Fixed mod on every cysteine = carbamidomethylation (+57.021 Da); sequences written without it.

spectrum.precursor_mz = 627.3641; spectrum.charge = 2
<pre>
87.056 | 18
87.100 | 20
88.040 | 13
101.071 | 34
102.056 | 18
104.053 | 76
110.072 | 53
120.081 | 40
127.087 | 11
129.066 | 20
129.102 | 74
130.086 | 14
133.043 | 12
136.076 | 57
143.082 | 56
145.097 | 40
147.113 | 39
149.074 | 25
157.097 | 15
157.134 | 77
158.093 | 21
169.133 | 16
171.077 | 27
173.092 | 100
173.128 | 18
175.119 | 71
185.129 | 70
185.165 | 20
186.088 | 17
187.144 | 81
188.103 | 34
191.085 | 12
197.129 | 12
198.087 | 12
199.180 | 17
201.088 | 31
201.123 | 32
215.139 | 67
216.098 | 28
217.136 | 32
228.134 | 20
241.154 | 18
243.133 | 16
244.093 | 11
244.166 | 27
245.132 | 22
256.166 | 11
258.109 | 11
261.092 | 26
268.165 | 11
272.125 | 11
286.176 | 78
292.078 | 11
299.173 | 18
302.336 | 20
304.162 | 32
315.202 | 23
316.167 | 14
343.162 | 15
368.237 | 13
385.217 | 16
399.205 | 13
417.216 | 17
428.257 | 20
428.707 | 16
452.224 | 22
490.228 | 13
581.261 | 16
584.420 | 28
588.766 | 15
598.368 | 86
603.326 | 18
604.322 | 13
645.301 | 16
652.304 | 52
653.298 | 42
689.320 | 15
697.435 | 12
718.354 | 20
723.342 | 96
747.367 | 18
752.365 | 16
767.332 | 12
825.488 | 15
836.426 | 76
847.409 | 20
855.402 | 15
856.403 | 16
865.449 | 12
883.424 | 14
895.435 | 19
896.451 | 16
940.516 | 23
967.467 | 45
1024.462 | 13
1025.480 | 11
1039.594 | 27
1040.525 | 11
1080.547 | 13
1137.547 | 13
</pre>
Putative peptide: TIVDQVPGGVIR
Probability: 0.90
Protein's organism: Giardia duodenalis
Fragment assignments:
175.119	y1
598.368	y6
697.435	y7
825.488	y8
940.516	y9
1039.594	y10
215.139	b2
158.093	y1-NH3
197.129	b2-H2O
187.144	a2
88.040	immonium D
101.071	immonium Q

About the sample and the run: Sample source (organism): Giardia duodenalis assemblage B. The sample: strain: WBC6; material: trophozoites; genotype: wild type (untransfected); medium: modified TYI-S-33. Protein cleavage by trypsin. Instrument: Q Exactive HF; fragmentation: HCD.